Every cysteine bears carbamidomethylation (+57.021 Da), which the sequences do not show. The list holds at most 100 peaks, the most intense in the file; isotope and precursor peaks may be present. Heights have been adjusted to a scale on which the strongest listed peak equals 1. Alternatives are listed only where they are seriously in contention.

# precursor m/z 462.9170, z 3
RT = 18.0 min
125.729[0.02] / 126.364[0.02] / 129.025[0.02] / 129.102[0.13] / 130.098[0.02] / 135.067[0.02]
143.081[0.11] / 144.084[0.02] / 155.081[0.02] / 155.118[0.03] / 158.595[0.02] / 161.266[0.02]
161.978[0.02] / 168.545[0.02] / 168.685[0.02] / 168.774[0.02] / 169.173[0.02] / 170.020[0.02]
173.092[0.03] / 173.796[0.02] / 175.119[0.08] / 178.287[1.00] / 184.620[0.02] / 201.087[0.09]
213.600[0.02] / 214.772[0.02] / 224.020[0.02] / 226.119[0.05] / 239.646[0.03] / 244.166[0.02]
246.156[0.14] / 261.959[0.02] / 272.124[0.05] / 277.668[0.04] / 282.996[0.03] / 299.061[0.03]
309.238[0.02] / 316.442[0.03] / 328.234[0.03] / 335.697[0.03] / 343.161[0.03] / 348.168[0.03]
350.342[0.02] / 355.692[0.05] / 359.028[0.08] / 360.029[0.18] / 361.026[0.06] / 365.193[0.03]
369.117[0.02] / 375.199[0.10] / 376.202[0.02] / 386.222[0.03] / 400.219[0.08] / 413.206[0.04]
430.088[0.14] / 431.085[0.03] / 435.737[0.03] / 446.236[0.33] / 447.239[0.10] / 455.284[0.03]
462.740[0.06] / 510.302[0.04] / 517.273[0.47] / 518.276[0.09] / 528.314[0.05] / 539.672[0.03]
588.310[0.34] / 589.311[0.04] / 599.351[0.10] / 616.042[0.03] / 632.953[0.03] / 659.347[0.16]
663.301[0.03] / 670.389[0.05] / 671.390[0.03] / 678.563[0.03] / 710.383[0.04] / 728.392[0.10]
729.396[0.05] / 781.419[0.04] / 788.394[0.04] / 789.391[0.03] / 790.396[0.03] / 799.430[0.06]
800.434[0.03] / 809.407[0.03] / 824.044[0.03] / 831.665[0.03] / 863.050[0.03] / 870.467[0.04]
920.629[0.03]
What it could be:
#1 KKAEAAEAAAAEAR: 0.99
Mods: none
Chemical formula: C57H99N19O21
Mass error: +2.1 ppm
Backbone bonds with an ion: 11 of 13
Observed mass: 1385.729 Da
Annotated peaks: y(5) = 517.273, y(6) = 588.310, y(4) = 446.236, y(7) = 659.347, y(2) = 246.156, b(2)^2 = 129.102, int(AA) = 143.081, y(4) M+1 = 447.239, b(6) = 599.351, b(7) = 728.392, y(3) = 375.199, y(5) M+1 = 518.276, int(AE) = 201.087, y(1) = 175.119, b(8)^2 = 400.219, b(8) = 799.430, b(7) M+1 = 729.396, b(7)-18^2 = 355.692, int(AEA) = 272.124, b(5) = 528.314, b(9) = 870.467, y(6) M+1 = 589.311, b(5)-18 = 510.302, y(8) = 788.394, b(7)-18 = 710.383, b(8)-18 = 781.419, int(AEAA) = 343.161, b(3) = 328.234, b(8) M+1 = 800.434, y(8) M+1 = 789.391, b(9)^2 = 435.737, int(AE-28) = 173.092, int(AA) M+1 = 144.084, y(3) M+1 = 376.202

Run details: Sample: Escherichia coli. Recorded for this sample: run type: fraction series; strain: K12; material: affinity pull-down eluate from cell lysate; genotype: SPA-tagged rpoB; treatment: anti-FLAG pull-down, bait RpoB; extract: sulfo-SDA crosslinked tryptic peptides, peptide size exclusion fraction; fraction: SEC fraction 11. The proteins underwent trypsin digestion. Note that the instrument was Orbitrap Fusion Lumos.